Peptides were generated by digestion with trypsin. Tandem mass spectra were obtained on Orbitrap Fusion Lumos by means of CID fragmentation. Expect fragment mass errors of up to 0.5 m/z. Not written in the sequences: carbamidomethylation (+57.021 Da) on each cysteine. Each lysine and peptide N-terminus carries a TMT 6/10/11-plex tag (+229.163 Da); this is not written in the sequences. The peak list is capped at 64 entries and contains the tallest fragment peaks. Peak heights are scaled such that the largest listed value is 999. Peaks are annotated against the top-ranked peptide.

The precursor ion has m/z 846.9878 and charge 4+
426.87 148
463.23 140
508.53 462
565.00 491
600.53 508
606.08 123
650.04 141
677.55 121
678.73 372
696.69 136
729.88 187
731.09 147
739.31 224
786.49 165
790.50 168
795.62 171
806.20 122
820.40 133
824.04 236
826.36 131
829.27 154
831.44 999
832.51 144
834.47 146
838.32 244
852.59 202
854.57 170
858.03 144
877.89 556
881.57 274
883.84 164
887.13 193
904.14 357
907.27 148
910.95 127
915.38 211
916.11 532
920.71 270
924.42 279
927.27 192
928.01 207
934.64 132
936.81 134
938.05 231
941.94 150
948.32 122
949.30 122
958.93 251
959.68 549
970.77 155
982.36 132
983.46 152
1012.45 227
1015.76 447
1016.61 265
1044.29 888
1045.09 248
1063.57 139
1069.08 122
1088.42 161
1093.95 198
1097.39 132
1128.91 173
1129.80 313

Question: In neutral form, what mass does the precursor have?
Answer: Result 3383.922 Da; calc: (m/z − 1.00728) × 4.

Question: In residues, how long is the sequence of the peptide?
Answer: The peptide has 26 residues.

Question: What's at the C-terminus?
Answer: Lysine, i.e. K.

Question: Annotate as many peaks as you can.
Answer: 463.23 y_2 +SK | 1015.76 y_15++ | 1044.29 y_16++ +G | 1093.95 y_17++ +V | 739.31 b_5 | 852.59 b_6 +L | 508.53 b_7++ +Y | 565.00 b_8++ +I | 600.53 b_9++ +A | 1088.42 b_19++

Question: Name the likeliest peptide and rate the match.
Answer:
* IVAPELYIAVGISGAIQHLAGM[Oxidation]KDSK | 99%

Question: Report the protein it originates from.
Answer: Electron transfer flavoprotein subunit alpha, mitochondrial (Etfa, P13803), residues 269 to 294.

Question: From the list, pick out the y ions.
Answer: y2, y15, y16 and y17.

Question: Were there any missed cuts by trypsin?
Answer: The number of missed sites is 1: after K23.

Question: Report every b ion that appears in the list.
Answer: b5, b6, b7, b8, b9 and b19.